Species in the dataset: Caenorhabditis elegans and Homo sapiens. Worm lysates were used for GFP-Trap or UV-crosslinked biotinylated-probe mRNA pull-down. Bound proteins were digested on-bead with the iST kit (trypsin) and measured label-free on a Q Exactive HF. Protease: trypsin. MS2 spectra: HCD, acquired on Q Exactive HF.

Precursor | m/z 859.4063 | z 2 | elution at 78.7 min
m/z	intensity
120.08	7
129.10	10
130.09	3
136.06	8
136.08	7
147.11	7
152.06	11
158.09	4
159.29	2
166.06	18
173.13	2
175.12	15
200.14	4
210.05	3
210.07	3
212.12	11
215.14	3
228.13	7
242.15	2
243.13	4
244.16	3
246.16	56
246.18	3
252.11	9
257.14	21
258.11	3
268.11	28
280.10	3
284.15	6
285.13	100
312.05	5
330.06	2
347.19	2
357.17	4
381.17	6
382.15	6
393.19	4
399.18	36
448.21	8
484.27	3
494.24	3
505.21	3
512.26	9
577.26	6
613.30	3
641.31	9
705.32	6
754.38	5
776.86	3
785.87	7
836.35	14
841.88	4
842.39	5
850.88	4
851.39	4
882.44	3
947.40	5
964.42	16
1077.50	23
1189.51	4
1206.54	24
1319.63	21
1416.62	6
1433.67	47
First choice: FHNLELQMQESDAR
Confidence in the match: almost certain, 99%
Molecular formula: C72H112N22O25S; Calculated mass: 1716.7890 Da; Mass error: +5.3 ppm; Bond coverage: 12 of 13; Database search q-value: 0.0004; Species: Caenorhabditis elegans; Stretches of unproven order: S11-D12
What each peak is: 120.08 is F immonium; 158.09 is y1-NH3; 175.12 is y1; 200.14 is internal NL-CO; 215.14 is internal LE-CO; 228.13 is internal NL; 242.15 is internal LQ; 243.13 is internal LE; 246.16 is y2; 252.11 is internal HN; 257.14 is a2; 258.11 is internal QE; 285.13 is b2; 357.17 is internal NLE; 381.17 is b3-H2O; 382.15 is b3-NH3; 399.18 is b3; 448.21 is y4; 484.27 is a4; 494.24 is internal HNLE; 512.26 is b4; 577.26 is y5; 613.30 is a5; 641.31 is b5; 705.32 is y6; 754.38 is b6; 776.86 is y13-H2O(2+); 785.87 is y13(2+); 836.35 is y7; 850.88 is parent-NH3(2+); 851.39 is parent-NH3(2+) isotope; 882.44 is b7; 947.40 is y8-NH3; 964.42 is y8; 1077.50 is y9; 1189.51 is y10-NH3; 1206.54 is y10; 1319.63 is y11; 1433.67 is y12